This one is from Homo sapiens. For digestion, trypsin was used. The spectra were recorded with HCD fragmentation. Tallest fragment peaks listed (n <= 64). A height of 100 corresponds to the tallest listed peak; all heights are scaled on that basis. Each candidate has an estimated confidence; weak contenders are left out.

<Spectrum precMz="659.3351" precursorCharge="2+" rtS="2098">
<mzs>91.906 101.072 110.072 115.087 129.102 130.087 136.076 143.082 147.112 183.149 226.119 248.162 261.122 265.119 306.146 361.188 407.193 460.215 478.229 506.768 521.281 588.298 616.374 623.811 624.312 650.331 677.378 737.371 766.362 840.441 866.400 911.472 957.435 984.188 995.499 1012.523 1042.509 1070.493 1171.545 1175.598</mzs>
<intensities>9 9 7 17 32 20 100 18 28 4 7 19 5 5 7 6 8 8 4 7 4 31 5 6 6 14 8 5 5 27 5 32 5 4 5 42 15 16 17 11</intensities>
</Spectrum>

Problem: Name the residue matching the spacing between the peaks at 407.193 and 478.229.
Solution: With a residue mass of 71.037, alanine (A) matches the gap of 71.036.

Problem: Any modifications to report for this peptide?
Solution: Modified: yes (carbamidomethylation on C8).

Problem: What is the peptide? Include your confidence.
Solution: AAYTAYRC(cam)LTK (99%)

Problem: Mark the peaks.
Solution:
mz,ion
115.09,a2
129.10,y1-18
130.09,y1-17
136.08,Y immonium
143.08,b2
147.11,y1
248.16,y2
265.12,int YT
306.15,b3
407.19,b4
460.22,b5-18
478.23,b5
506.77,y8^2
521.28,y4
588.30,y9^2
623.81,y10^2
624.31,y10^2 13C
650.33,p-18^2
677.38,y5
840.44,y6
911.47,y7
957.44,b8
995.50,y8-17
1012.52,y8
1042.51,a9
1070.49,b9
1171.55,b10
1175.60,y9

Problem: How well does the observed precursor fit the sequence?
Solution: The m/z calculates to 659.3346, so the error is +0.7 ppm.

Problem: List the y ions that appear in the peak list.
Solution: y1, y2, y4, y5, y6, y7, y8, y9 and y10.